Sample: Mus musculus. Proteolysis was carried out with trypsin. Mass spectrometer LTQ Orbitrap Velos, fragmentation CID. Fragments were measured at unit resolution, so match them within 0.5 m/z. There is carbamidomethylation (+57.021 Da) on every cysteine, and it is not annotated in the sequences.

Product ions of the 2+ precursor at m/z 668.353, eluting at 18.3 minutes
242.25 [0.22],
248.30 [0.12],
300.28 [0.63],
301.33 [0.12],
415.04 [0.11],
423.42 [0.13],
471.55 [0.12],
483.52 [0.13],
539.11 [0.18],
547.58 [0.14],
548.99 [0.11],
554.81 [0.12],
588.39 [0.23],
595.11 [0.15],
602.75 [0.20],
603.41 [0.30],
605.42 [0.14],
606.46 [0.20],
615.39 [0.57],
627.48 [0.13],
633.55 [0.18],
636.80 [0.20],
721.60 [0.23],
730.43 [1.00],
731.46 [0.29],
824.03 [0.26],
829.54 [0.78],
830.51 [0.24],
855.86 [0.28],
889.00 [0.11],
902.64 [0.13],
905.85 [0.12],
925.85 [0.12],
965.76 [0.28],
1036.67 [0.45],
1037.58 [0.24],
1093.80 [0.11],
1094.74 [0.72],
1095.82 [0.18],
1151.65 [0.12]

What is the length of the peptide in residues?
Length: 11 residues.

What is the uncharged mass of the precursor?
Using (m/z − 1.00728) × 2, the mass is 1334.691 Da.

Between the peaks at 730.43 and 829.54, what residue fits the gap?
The spacing comes out at 99.11. That corresponds to valine (V), residue mass 99.07.

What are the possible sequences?
IQEK(+8)VDSIDDR(+10)
Probability correct: 0.99

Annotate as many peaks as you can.
b2 242.25, y2 300.28, y8²⁺ 483.52, b5-H2O 588.39, b5 606.46, y5 615.39, b6 721.60, y6 730.43, y6 isotope 731.46, y7 829.54, y7 isotope 830.51, y8 965.76, b9 1036.67, b9 isotope 1037.58, y9 1094.74, y9 isotope 1095.82, b10 1151.65

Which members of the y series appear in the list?
y2, y5, y6, y7, y8 and y9.

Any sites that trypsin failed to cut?
None.

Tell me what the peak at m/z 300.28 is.
The ion at m/z 300.28 is y2, corresponding to the last 2 residues (DR), charge 1+.

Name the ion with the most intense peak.
Ion y6 is the peak at m/z 730.43: the last 6 residues (DSIDDR), charge 1+.